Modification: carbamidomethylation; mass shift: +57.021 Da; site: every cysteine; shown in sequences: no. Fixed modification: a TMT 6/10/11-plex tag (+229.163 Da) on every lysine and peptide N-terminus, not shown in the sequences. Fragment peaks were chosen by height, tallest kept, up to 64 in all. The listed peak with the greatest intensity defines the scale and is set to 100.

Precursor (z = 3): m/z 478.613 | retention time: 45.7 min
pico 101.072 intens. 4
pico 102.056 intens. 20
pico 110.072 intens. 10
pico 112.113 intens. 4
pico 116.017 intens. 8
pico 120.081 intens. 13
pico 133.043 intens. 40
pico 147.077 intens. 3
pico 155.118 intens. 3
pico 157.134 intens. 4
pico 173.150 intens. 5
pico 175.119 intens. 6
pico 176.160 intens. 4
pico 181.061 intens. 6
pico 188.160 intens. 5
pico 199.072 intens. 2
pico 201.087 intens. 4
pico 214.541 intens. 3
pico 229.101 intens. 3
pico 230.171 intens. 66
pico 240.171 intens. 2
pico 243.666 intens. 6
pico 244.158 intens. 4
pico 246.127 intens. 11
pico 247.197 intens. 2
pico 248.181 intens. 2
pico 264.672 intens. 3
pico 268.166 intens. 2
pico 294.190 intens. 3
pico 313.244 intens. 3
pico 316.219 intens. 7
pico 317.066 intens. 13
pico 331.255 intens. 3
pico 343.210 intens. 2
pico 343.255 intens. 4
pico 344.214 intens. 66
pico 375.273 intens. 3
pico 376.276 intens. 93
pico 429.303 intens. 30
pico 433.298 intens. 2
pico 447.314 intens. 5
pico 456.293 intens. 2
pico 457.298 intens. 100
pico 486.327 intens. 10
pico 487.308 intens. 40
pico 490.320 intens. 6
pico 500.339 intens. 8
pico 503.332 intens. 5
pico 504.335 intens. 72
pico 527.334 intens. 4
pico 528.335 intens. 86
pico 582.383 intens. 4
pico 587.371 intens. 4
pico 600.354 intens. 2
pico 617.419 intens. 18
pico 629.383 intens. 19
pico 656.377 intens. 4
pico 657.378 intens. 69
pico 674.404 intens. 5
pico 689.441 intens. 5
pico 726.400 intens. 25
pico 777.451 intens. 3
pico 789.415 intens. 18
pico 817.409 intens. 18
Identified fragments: b2 = 457.298, y1 = 376.276, b3 = 528.335, y2 = 504.335, b4 = 657.378, b1 = 344.214, cleaved tag = 230.171, y2-NH3 = 487.308, C(cam) immonium = 133.043, a2 = 429.303, E immonium = 102.056, a4 = 629.383, b5 = 817.409, y3 = 617.419, a5 = 789.415, y2-H2O = 486.327, a3 = 500.339, a1 = 316.219, y2-NH3++ = 244.158, Q immonium = 101.072, int. AE = 201.087, y4 = 777.451
Proposed peptide: NLAECLQK (confidence 0.99)
Modifications: only the fixed ones
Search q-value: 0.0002
Protein match: Large ribosomal subunit protein mL62 (Mrpl58, Q8R035)
Protein positions: 146-153
Organism: Mus musculus
Neutral mass: 1432.817 Da
Stretches of unproven order: none

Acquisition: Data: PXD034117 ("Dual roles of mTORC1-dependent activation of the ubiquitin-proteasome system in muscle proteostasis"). The analysed material came from Mus musculus. Sample details: material: skeletal muscle. The digestion used trypsin. Instrument of acquisition: Q Exactive HF.